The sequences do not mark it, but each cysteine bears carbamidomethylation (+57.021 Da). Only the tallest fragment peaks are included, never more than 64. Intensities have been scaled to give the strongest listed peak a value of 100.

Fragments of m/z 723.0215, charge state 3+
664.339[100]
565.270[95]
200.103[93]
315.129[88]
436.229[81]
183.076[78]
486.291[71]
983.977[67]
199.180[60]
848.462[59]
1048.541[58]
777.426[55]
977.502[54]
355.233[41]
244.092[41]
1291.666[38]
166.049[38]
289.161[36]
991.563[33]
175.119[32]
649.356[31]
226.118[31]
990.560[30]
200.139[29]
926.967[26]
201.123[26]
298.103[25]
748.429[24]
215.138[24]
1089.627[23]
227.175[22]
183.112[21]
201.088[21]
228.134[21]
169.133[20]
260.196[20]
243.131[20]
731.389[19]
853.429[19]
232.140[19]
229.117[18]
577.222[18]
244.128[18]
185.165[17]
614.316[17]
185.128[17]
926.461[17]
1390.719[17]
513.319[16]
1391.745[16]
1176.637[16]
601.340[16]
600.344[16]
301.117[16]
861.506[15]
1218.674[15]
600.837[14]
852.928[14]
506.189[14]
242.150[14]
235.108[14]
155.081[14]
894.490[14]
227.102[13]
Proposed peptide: AQDFDEAVDKAEALVEFGGR (fairly confident)
Chemical formula: C94H143N25O34
Calculated monoisotopic mass: 2166.0229 Da
Intensity explained: 59%
Backbone bonds with an ion: 18 of 19
Measured neutral mass: 2166.043 Da
Order taken from the database: A1-Q2
Fragment annotation: y1 = 175.119 | b2-NH3 = 183.076 | internal AL = 185.128 | b2 = 200.103 | internal KA = 200.139 | internal EA = 201.088 | internal VE-CO = 201.123 | internal VE = 229.117 | y2 = 232.140 | internal QD = 244.092 | internal DK = 244.128 | y3 = 289.161 | b3-NH3 = 298.103 | b3 = 315.129 | y4 = 436.229 | internal QDFD = 506.189 | y5 = 565.270 | b5 = 577.222 | y6 = 664.339 | y14^2 = 731.389 | y7 = 777.426 | y8 = 848.462 | y16^2 = 853.429 | y17^2 = 926.967 | y9 = 977.502 | y10 = 1048.541 | y11 = 1176.637 | y12 = 1291.666 | y13 = 1390.719

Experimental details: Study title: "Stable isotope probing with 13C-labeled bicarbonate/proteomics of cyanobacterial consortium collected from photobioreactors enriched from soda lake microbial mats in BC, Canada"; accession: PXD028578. The peptides result from digestion with trypsin. Precursors were fragmented using HCD; instrument: Q Exactive.